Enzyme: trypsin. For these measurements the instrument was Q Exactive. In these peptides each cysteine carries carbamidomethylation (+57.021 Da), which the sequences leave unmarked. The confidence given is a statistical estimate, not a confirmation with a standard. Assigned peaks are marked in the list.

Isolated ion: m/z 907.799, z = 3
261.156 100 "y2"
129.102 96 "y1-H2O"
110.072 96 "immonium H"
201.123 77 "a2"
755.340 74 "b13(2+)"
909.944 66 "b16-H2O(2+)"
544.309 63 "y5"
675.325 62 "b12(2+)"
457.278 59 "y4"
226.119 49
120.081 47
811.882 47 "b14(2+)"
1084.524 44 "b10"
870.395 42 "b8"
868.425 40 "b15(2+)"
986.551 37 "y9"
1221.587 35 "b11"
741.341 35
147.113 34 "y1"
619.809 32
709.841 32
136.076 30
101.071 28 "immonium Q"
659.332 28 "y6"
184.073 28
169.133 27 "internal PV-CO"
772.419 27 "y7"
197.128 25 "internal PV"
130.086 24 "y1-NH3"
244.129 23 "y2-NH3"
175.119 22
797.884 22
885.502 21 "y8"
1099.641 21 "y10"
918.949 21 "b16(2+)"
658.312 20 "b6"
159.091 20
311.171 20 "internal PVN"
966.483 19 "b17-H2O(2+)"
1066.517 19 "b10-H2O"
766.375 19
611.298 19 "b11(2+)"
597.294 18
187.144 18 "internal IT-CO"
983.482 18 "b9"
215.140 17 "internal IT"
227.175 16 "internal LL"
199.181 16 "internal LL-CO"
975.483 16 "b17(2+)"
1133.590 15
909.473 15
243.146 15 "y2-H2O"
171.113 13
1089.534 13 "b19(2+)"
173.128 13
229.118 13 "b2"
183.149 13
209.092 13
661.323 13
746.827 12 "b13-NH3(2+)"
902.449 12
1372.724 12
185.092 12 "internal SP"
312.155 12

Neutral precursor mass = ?
Neutral mass: 2720.375 Da; formula: (m/z − 1.00728) × 3.

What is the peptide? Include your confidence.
{"DISDARPDITHQCLLTLLDSPVNK": "secure, 99%"}

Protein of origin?
Nucleolar essential protein 1 (NCU02428, V5IKE3), residues 96 to 119.

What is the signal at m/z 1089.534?
For m/z 1089.534, the assignment is b19(2+): the first 19 residues (DISDARPDITHQCLLTLLD), charge 2+.